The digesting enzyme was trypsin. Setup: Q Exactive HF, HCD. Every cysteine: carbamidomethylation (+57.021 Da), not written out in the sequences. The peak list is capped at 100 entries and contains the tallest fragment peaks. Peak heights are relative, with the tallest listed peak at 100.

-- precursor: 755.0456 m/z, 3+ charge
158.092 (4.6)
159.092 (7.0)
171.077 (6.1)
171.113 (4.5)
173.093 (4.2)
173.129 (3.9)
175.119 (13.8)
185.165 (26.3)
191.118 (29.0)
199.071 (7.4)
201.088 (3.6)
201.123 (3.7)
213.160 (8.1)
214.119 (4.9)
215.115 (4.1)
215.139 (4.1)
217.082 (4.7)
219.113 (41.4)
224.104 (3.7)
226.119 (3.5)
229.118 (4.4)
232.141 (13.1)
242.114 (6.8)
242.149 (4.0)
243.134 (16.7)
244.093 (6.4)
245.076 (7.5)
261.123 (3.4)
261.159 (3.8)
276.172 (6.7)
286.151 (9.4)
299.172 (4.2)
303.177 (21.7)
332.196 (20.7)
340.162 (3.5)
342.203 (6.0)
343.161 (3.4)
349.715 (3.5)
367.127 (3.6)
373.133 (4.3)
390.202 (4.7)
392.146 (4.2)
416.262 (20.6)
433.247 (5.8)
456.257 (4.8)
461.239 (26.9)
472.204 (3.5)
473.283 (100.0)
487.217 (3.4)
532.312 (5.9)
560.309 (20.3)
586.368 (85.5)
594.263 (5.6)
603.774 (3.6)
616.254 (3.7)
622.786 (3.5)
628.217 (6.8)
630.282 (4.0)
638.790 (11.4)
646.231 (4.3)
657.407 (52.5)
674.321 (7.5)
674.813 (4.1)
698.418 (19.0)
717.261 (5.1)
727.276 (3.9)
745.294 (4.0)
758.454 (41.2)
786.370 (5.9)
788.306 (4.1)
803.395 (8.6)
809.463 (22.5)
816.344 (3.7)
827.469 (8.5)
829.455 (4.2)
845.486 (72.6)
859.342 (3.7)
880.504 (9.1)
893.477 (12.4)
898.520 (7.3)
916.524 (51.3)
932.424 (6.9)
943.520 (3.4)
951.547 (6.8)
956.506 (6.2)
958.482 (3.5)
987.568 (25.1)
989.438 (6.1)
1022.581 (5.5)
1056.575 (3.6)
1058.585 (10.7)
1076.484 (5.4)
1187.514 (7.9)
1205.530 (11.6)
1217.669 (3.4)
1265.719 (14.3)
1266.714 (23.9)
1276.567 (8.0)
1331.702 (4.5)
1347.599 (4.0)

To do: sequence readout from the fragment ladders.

The precursor, m/z 755.0456 with charge state 3+, has neutral mass 2262.115 Da.

y ions in order from the C-terminus, measured from water plus a proton (19.018):
y1 175.119: +156.101 = R
y2 232.141: +57.022 = G
y3 303.177: +71.036 = A
y4 416.262: +113.085 = L/I
y5 473.283: +57.021 = G
y6 586.368: +113.085 = L/I
y7 657.407: +71.039 = A
y8 758.454: +101.047 = T
y9 845.486: +87.032 = S
y10 916.524: +71.038 = A
y11 987.568: +71.044 = A
y12 1058.585: +71.017 = A
What remains between the final y ion and the whole peptide (MH+)? 1204.54 = a stretch that the mass alone does not identify

The b ions, taken from the N-terminus, build up from a proton (1.007):
b2 219.113: +218.106 = possibly A + F
b3 332.196: +113.083 = L/I
b4 461.239: +129.043 = E
b5 560.309: +99.070 = V
b7 803.395: +243.086 = possibly D + Q, or E + N, or G + W
b8 932.424: +129.029 = E
b10 1076.484: +144.060 = possibly G + S
b11 1205.530: +129.046 = E
b12 1276.567: +71.037 = A
b13 1347.599: +71.032 = A

Sequence with mass gaps: {218.106}LEV{243.086}E{144.060}EAAASTALGLAGR. Each L may be isoleucine.

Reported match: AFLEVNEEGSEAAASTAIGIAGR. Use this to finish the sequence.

218.106: AF, 218.106 by calculation
243.086: NE, 243.086 by calculation
144.060: GS, 144.053 by calculation
Peptide mass: 2262.113 Da (calculated).

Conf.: high
Fragment matches:
mz,ion
158.092,y1-17
171.113,internal IG
173.093,internal TA
175.119,y1
191.118,a2
199.071,internal SE-18
201.088,internal EA
201.123,internal EV-28
214.119,internal VN
215.115,y2-17
215.139,internal LE-28
217.082,internal SE
219.113,b2
229.118,internal EV
232.141,y2
242.149,internal AIG
243.134,internal LE
244.093,internal NE
261.159,internal FL
286.151,y3-17
299.172,internal GIAG
303.177,y3
332.196,b3
342.203,internal LEV
343.161,internal EVN
373.133,internal NEE
390.202,internal FLE
416.262,y4
433.247,a4
456.257,y5-17
461.239,b4
472.204,internal EVNE
473.283,y5
532.312,a5
560.309,b5
586.368,y6
657.407,y7
758.454,y8
786.370,b7-17
803.395,b7
827.469,y9-18
845.486,y9
898.520,y10-18
916.524,y10
932.424,b8
987.568,y11
1058.585,y12
1076.484,b10
1187.514,b11-18
1205.530,b11
1276.567,b12
1331.702,y15
1347.599,b13